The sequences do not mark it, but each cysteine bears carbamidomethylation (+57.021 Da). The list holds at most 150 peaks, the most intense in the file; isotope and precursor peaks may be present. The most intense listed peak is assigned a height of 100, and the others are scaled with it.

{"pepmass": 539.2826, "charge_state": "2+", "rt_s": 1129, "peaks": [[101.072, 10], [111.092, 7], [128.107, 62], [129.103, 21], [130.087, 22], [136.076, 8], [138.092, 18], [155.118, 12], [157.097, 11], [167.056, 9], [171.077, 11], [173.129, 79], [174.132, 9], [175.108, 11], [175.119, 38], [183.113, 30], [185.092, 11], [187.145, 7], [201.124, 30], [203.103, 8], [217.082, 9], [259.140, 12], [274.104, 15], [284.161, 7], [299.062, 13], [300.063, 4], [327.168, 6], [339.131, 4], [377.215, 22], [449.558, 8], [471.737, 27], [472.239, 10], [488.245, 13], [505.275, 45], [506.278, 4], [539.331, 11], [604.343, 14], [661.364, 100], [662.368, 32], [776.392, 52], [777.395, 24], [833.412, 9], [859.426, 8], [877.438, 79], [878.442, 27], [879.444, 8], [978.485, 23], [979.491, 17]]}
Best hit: VTTDGVQTTR
Probability: 0.99
Could also be: none
PTMs: none
Molecular formula: C43H76N14O18
Calculated monoisotopic mass: 1076.5462 Da
Annotation:
immonium Q 101.072
internal GV-CO 129.103
internal GV 157.097
a2+ 173.129
a2+ isotope 174.132
internal TT-CO 175.108
y1+ 175.119
b2-H2O+ 183.113
internal TT-H2O 185.092
b2+ 201.124
internal TT 203.103
internal TD 217.082
y2-NH3+ 259.140
internal TDG 274.104
b3-H2O+ 284.161
y3+ 377.215
y4-NH3+ 488.245
y4+ 505.275
y4+ isotope 506.278
y5+ 604.343
y6+ 661.364
y6+ isotope 662.368
y7+ 776.392
y7+ isotope 777.395
y8-H2O+ 859.426
y8+ 877.438
y8+ isotope 878.442
y8+ 2nd isotope 879.444
y9+ 978.485
y9+ isotope 979.491

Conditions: Organism: Equus caballus. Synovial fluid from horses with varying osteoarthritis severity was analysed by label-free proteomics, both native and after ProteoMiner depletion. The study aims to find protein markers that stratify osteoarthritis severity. Sample conditions: material: synovial fluid; extract: native (no depletion). Protease: trypsin. MS used: Q Exactive.